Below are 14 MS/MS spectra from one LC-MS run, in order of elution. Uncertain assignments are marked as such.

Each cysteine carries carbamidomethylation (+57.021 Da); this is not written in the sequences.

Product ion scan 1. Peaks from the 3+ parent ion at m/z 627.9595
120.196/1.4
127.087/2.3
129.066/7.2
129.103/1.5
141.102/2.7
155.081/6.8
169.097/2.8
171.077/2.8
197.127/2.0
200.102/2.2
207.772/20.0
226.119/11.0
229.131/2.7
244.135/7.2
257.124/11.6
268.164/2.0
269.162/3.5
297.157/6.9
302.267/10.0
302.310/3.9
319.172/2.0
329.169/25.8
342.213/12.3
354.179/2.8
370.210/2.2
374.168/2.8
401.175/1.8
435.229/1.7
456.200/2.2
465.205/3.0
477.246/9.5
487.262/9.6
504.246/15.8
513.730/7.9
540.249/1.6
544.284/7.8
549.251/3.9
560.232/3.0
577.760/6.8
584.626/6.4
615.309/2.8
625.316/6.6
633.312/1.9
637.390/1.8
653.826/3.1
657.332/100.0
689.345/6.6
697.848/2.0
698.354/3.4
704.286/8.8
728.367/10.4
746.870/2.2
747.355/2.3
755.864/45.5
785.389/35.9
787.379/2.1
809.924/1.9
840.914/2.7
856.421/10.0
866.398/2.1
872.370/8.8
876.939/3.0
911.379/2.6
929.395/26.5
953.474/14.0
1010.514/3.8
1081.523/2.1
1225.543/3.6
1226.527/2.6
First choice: unassigned
Precursor neutral mass: 1880.857 Da

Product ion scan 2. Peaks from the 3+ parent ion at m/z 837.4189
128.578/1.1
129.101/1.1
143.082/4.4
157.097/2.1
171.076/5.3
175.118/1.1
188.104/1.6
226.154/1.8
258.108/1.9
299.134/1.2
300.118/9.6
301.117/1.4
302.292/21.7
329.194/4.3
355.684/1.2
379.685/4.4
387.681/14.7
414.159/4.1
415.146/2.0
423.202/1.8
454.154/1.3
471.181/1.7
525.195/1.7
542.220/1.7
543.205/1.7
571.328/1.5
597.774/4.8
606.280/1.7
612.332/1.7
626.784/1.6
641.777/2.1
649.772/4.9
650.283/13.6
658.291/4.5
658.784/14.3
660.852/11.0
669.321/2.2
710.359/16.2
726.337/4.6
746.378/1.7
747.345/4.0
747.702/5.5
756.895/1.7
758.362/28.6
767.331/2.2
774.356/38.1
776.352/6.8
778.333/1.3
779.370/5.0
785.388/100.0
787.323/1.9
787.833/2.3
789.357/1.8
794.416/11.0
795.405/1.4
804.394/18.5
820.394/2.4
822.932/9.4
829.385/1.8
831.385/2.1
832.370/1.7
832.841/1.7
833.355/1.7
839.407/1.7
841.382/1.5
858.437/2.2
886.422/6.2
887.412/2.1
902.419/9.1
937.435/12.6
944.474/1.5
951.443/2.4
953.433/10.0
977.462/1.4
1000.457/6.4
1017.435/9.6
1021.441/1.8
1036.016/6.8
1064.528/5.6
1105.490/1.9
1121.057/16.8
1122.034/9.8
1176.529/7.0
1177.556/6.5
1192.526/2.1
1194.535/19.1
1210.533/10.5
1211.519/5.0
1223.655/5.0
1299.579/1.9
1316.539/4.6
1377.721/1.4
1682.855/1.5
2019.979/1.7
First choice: VGP[+15.9949]P[+15.9949]GPSGNAGPP[+15.9949]GPP[+15.9949]GPAGKEGGKGPR - 0.35
Precursor neutral mass: 2509.235 Da
Explained peaks: 129.101 a2+, 157.097 b2+, 175.118 y1+, 329.194 y3+, 571.328 y6+, 606.280 b7-H2O+, 612.332 y13++, 660.852 y14++, 747.702 y25+++, 778.333 b9-NH3+, 785.388 y26+++, 794.416 y17++, 804.394 y27+++, 822.932 y18++, 858.437 y19++, 1036.016 y23++, 1064.528 y24++, 1121.057 y25++, 1177.556 y26++, 1223.655 y13+, 1377.721 y15+

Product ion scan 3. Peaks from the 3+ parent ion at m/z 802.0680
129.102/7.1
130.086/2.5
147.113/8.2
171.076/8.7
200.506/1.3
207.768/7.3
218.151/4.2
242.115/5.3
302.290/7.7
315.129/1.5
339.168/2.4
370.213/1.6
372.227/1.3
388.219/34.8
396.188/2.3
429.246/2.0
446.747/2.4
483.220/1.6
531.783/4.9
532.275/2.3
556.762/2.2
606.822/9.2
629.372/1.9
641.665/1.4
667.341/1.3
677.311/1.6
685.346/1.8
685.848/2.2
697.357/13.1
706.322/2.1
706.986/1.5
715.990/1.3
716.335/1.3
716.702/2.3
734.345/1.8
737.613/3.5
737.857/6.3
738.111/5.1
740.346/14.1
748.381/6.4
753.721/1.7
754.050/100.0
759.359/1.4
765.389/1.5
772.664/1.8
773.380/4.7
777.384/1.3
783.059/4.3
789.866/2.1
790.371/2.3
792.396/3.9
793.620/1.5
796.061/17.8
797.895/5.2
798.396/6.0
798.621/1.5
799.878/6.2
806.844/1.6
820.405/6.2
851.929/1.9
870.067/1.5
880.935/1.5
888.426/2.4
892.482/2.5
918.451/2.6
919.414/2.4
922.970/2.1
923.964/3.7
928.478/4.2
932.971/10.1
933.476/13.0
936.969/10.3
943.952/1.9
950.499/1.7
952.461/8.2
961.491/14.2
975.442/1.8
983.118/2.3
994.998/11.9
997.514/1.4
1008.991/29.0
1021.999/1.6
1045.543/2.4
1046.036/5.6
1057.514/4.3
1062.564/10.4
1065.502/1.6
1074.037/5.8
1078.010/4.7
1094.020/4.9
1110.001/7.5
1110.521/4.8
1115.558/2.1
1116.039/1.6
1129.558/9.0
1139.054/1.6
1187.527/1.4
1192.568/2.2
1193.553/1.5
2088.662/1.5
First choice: GSP[+15.9949]GPAGPKGSPGEAGRP[+15.9949]GEAGLP[+15.9949]GAK - 0.70
Precursor neutral mass: 2403.182 Da
Explained peaks: 129.102 y1-H2O+, 130.086 y1-NH3+, 147.113 y1+, 218.151 y2+, 242.115 int GSP, 315.129 b4+, 339.168 int P[+15.9949]GPA, 388.219 y4+, 396.188 int P[+15.9949]GPAG, 483.220 b6+, 606.822 y13++, 629.372 y7+, 748.381 y16++, 754.050 y25+++, 765.389 b9+, 783.059 y26+++, 796.061 precursor-H2O+++, 798.396 y9-NH3+, 820.405 y18++, 888.426 b20++, 923.964 y20-H2O++, 928.478 y10+, 932.971 y20++, 933.476 y20++ isotope, 943.952 b22-NH3++, 952.461 b22++, 961.491 y21++, 1008.991 b23++, 1045.543 y23++, 1046.036 y23++ isotope, 1065.502 b24++, 1074.037 y24++, 1094.020 b25++, 1129.558 b26++, 1192.568 b14+

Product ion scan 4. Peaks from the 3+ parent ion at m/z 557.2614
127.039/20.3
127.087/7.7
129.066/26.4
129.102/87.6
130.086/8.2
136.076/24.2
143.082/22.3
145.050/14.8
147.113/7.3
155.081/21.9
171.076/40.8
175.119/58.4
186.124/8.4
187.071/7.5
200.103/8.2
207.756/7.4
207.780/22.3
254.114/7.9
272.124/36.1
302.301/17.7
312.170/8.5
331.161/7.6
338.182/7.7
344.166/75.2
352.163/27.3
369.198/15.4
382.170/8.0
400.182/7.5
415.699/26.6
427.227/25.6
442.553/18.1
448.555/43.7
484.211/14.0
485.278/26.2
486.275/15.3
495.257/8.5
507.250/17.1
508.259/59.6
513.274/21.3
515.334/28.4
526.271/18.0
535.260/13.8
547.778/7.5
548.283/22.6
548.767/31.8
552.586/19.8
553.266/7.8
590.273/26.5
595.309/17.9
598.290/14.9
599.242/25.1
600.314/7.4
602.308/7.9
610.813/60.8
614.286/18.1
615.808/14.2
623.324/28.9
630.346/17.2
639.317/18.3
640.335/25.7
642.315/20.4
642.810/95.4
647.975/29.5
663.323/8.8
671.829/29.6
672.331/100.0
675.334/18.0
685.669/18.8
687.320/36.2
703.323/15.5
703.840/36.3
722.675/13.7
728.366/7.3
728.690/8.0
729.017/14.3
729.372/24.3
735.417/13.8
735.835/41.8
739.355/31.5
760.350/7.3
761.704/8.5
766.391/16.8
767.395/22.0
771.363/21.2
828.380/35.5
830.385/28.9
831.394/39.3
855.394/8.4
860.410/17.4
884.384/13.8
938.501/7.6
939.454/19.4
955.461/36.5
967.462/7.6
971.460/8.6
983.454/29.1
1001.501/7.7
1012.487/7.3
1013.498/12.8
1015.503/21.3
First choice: GAAGEP[+15.9949]GRDGVPGGP[+15.9949]GMR - 0.30
Precursor neutral mass: 1668.762 Da
Explained peaks: 129.066 b2+, 175.119 y1+, 200.103 b3+, 272.124 int DGV, 344.166 y7++, 382.170 int PGGP[+15.9949]G, 548.767 y11-H2O++, 590.273 y6+, 642.810 y13++, 687.320 y7+, 735.835 y15++, 771.363 y16++, 884.384 b10+, 955.461 a11+, 983.454 b11+

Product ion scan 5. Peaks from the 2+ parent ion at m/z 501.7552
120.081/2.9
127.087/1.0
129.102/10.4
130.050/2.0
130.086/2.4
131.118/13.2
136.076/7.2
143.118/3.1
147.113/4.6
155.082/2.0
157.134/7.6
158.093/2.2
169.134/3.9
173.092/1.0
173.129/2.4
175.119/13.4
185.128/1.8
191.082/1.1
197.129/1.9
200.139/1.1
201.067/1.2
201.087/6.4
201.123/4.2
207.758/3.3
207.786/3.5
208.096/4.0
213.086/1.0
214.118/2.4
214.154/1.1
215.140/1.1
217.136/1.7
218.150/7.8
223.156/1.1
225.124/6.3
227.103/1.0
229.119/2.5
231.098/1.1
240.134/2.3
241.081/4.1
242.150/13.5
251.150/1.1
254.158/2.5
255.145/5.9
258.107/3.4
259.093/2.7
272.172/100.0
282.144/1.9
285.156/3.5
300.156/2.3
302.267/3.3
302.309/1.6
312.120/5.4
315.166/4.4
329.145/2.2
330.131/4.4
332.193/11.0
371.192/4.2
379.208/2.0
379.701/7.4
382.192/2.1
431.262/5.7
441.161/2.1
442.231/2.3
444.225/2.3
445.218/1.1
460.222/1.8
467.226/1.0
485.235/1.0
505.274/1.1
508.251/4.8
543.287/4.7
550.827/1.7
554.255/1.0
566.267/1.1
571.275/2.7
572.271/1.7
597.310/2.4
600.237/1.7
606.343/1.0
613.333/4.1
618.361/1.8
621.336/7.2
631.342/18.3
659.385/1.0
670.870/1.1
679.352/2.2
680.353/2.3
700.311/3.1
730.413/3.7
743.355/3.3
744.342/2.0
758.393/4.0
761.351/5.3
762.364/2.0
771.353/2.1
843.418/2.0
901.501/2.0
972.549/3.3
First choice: IQW[+31.9898]VGDPR - 0.90
Theoretical neutral mass: 1001.4930 Da | Explained intensity: 37% | Backbone bonds with an ion: 6 of 7 | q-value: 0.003 | Precursor neutral mass: 1001.496 Da
Explained peaks: 158.093 y1-NH3+, 175.119 y1+, 214.154 a2+, 225.124 b2-NH3+, 242.150 b2+, 255.145 y2-NH3+, 272.172 y2+, 444.225 y4+, 445.218 y7++, 460.222 b3+, 543.287 y5+, 743.355 y6-H2O+, 744.342 y6-NH3+, 761.351 y6+

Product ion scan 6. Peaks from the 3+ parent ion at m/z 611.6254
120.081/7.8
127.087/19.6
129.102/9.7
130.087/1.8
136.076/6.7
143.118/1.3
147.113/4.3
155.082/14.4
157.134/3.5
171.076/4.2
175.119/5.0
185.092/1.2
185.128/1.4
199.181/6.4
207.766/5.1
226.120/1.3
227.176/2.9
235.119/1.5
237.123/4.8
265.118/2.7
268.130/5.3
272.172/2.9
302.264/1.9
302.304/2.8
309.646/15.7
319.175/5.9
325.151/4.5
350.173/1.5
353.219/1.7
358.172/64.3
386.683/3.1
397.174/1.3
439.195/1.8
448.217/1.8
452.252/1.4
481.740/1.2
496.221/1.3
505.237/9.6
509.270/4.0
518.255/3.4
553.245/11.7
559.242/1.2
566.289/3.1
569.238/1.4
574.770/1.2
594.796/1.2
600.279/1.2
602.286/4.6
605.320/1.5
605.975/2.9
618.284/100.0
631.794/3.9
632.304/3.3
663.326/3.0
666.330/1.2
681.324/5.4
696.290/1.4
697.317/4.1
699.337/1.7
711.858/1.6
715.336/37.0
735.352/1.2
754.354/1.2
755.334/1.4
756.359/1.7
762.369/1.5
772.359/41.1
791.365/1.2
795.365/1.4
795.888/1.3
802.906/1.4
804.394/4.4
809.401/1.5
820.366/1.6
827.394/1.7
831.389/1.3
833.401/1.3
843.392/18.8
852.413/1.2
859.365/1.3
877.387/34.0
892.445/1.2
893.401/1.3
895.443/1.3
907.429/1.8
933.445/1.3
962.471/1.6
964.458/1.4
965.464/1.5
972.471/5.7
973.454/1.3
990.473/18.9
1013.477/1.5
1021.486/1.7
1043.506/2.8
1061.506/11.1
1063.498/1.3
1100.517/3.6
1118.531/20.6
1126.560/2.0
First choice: GPP[+15.9949]GPMGPP[+15.9949]GLAGPP[+15.9949]GESGR - 0.65
Precursor neutral mass: 1831.854 Da
Explained peaks: 127.087 a2+, 155.082 b2+, 157.134 int LA-CO, 171.076 int P[+15.9949]G, 175.119 y1+, 185.128 int LA, 226.120 int AGP, 268.130 b3+, 309.646 y6++, 319.175 y3+, 325.151 b4+, 358.172 y7++, 386.683 y8++, 397.174 int PP[+15.9949]GE, 448.217 y4+, 452.252 int PP[+15.9949]GLA, 496.221 int PP[+15.9949]GPM, 505.237 y5+, 509.270 int PP[+15.9949]GLAG, 553.245 b6+, 600.279 y6-H2O+, 618.284 y6+, 632.304 y14-NH3++, 715.336 y7+, 754.354 y8-H2O+, 755.334 y8-NH3+, 772.359 y8+, 820.366 b9+, 831.389 y18-NH3++, 843.392 y9+, 877.387 b10+, 962.471 a11+, 972.471 b11-H2O+, 990.473 b11+, 1043.506 b12-H2O+, 1061.506 b12+, 1100.517 b13-H2O+, 1118.531 b13+

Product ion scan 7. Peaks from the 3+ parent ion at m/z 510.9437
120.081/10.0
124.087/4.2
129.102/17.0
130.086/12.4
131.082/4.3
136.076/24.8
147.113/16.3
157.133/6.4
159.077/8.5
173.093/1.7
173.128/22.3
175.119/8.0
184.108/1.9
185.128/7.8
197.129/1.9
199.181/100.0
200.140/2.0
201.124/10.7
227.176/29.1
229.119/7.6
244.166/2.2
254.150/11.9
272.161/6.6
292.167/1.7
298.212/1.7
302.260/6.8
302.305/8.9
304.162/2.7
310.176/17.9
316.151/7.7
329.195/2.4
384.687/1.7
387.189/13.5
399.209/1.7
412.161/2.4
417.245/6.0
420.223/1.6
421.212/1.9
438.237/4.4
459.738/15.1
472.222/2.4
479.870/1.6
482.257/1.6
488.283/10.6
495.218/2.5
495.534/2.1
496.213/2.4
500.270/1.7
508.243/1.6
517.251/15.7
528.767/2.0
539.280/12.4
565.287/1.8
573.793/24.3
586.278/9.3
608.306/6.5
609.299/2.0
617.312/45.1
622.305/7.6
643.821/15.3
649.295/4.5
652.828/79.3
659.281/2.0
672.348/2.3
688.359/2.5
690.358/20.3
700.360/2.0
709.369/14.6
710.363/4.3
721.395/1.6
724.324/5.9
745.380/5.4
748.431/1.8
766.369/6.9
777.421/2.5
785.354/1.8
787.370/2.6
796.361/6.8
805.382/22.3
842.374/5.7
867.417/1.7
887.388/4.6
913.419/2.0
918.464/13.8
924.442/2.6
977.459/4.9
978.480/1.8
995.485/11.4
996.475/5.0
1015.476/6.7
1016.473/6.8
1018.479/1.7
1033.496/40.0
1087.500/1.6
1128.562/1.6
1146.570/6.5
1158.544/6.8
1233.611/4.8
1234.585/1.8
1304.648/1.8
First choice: no peptide assigned
Precursor neutral mass: 1529.809 Da

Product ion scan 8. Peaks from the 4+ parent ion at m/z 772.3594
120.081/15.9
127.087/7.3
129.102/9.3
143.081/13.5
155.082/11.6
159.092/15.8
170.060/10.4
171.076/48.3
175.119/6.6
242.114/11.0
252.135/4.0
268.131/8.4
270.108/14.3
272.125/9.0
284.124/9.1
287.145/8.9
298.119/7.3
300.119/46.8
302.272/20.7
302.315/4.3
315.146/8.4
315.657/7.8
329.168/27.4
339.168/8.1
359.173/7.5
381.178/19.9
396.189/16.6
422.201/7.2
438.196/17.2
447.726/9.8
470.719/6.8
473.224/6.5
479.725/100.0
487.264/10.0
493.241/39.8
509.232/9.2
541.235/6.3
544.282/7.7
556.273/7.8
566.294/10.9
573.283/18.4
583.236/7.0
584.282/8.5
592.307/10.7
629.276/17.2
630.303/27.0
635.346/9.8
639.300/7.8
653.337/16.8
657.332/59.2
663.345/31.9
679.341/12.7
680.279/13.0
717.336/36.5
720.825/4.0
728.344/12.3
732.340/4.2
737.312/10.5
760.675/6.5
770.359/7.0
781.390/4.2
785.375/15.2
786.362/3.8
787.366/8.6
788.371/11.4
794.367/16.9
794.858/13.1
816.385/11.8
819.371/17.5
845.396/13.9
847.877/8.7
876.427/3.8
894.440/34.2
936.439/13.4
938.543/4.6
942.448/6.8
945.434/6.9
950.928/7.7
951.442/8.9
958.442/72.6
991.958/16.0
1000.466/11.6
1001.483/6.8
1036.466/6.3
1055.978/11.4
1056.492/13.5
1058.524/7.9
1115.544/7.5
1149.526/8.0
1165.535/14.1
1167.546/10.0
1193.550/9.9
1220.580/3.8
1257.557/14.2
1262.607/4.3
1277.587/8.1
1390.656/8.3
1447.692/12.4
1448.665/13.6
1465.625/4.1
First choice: unidentified
Precursor neutral mass: 3085.408 Da

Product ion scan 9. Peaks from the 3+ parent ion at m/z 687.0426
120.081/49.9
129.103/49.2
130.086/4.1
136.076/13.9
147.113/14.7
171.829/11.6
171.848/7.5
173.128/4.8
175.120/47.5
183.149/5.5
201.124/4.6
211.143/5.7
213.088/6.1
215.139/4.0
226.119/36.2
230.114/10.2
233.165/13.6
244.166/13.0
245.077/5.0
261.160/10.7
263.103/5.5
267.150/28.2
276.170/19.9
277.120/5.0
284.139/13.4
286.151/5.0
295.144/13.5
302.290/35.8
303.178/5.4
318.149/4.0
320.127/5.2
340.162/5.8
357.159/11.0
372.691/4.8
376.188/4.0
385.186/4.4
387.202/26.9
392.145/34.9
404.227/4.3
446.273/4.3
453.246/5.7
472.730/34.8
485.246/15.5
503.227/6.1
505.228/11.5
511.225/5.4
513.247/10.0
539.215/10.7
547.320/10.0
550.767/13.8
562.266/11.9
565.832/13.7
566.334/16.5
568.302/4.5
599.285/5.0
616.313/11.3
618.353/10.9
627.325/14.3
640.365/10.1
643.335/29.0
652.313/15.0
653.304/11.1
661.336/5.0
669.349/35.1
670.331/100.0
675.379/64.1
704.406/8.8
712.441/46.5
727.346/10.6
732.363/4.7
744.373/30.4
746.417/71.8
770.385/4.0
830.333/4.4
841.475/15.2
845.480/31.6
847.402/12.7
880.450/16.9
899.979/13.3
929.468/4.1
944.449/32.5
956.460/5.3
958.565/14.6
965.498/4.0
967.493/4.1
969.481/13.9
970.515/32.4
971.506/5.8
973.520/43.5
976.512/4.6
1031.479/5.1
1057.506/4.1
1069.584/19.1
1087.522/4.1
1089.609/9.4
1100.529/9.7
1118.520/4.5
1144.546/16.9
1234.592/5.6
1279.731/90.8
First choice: unknown
Precursor neutral mass: 2058.106 Da

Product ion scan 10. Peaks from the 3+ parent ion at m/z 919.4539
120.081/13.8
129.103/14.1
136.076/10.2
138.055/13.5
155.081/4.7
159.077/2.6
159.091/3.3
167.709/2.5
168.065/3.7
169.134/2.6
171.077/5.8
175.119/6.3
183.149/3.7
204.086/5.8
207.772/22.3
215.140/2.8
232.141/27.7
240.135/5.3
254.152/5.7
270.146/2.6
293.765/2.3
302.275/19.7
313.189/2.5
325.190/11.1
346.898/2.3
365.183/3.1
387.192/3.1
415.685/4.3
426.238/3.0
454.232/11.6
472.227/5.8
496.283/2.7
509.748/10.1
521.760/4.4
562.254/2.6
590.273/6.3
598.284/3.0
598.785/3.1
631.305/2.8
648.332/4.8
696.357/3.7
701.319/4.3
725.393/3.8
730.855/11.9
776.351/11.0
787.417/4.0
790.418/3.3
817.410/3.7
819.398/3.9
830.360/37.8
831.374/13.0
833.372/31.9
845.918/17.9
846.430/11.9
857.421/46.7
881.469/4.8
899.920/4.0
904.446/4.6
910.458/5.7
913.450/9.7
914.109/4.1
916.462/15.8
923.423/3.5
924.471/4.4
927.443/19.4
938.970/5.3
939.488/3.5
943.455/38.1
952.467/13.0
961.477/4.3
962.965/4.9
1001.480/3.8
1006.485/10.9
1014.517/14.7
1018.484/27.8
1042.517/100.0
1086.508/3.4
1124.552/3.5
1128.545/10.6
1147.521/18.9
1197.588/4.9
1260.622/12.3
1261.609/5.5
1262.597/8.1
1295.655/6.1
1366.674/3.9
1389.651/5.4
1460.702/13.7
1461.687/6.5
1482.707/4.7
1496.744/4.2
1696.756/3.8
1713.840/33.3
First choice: GRDTEAAELVPGVAELEGKGWGWDGR with an M+1 precursor - 0.99
Theoretical neutral mass: 2754.3362 Da | Explained intensity: 59% | Backbone bonds with an ion: 15 of 25 | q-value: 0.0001 | Precursor neutral mass: 2755.340 Da (M+1 peak)
Explained peaks: 155.081 int PG, 159.091 imm. W, 175.119 y1+, 232.141 y2+, 254.152 int VPG, 325.190 int PGVA, 415.685 b8++, 454.232 int PGVAE, 472.227 b9++, 509.748 y9++, 521.760 b10++, 590.273 y5+, 648.332 b13++, 701.319 b7+, 730.855 y13++, 776.351 y6+, 830.360 b8+, 833.372 y7+, 857.421 y16++, 913.450 precursor-NH3+++, 943.455 b9+, 961.477 y8+, 1014.517 a10+, 1018.484 y9+, 1042.517 b10+, 1147.521 y10+, 1260.622 y11+, 1262.597 b24++, 1295.655 b13+, 1366.674 b14+, 1389.651 y12+, 1460.702 y13+, 1713.840 y16+

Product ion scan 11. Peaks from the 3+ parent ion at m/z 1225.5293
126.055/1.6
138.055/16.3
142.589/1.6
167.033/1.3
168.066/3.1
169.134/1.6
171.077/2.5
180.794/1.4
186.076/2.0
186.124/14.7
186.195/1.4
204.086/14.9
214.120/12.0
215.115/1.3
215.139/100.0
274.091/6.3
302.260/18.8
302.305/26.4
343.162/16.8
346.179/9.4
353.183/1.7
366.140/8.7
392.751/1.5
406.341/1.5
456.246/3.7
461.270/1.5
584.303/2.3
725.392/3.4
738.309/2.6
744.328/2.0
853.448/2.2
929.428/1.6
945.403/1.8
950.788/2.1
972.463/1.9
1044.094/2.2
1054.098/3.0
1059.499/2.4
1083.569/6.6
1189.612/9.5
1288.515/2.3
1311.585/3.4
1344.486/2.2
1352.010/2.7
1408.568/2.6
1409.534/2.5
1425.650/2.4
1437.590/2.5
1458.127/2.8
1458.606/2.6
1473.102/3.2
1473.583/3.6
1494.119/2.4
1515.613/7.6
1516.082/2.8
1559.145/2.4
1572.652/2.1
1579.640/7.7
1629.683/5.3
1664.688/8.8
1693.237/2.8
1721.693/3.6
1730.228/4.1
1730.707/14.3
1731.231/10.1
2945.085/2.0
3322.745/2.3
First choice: unassigned
Precursor neutral mass: 3673.566 Da

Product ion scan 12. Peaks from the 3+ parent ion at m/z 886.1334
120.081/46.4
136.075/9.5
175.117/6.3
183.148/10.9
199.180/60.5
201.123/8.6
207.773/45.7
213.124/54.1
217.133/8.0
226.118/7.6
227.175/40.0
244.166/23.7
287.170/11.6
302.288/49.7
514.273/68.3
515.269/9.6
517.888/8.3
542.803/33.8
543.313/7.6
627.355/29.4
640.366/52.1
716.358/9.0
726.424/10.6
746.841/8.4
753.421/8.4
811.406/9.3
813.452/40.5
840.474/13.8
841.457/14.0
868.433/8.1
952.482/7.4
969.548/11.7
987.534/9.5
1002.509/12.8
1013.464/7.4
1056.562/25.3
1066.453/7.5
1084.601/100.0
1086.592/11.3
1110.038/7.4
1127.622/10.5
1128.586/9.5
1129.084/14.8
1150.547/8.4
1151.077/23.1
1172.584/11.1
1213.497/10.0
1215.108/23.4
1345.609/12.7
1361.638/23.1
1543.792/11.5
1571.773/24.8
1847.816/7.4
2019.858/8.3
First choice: LLEGEECRIGFGPIPFSLPEGLPK with an M+1 precursor - 0.90
Theoretical neutral mass: 2654.3778 Da | Explained intensity: 44% | Backbone bonds with an ion: 8 of 23 | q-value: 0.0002 | Precursor neutral mass: 2655.378 Da (M+1 peak)
Explained peaks: 120.081 imm. F, 199.180 a2+, 201.123 int SL, 227.175 b2+, 244.166 y2+, 542.803 y10++, 543.313 y5+, 640.366 y6+, 840.474 y8+, 969.548 y9-H2O+, 987.534 y9+, 1084.601 y10+, 1215.108 y22++, 1361.638 b12+, 1543.792 a14+, 1571.773 b14+

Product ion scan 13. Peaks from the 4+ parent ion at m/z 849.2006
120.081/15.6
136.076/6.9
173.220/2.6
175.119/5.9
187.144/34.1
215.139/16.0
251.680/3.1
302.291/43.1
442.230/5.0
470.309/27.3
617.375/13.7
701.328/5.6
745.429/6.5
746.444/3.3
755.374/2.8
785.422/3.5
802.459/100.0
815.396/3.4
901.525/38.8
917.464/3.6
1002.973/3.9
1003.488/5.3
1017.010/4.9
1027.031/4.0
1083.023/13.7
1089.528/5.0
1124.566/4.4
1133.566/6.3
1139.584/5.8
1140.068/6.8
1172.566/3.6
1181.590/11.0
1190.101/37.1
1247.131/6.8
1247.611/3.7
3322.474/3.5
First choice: TLSGTPEESKRDILFLFDGSANLVGQFPVVR with an M+1 precursor - 0.75; alternatively TLSGTPEESKRDILFLFDGSAN[+0.9840]LVGQFPVVR - 0.10
Deamidation and a 13C precursor both add about 1 Da.
Precursor neutral mass: 3392.773 Da (M+1 peak)
Explained peaks for the leading candidate: 120.081 imm. F, 175.119 y1+, 187.144 a2+, 215.139 b2+, 442.230 b5-H2O+, 470.309 y4+, 617.375 y5+, 745.429 y6+, 785.422 y7-NH3+, 802.459 y7+, 901.525 y8+, 1017.010 b18-NH3++, 1124.566 b21-NH3++, 1181.590 b22-NH3++, 1190.101 b22++

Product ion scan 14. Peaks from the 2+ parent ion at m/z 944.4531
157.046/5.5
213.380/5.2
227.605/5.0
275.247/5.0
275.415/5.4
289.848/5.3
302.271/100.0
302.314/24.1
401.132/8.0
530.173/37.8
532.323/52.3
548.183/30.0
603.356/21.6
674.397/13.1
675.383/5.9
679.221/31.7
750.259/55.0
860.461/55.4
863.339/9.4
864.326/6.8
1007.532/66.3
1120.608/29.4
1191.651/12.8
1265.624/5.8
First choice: SSDTEM[+15.9949]EVFGIAAPFLR with an M+2 precursor - 0.60
Precursor neutral mass: 1886.892 Da (M+2 peak)
Explained peaks: 532.323 y4+, 603.356 y5+, 674.397 y6+

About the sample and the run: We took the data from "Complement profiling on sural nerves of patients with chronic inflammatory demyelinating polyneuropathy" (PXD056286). The sample was taken from Homo sapiens. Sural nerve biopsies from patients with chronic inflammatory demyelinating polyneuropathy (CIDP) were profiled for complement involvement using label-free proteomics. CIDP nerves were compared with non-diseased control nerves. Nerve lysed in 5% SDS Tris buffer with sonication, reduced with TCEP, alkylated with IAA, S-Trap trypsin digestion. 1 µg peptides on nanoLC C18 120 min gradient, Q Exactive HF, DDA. Experimental condition: material: sural nerve. Protease for the digest: trypsin. Fragmentation by HCD; spectra measured on Q Exactive HF.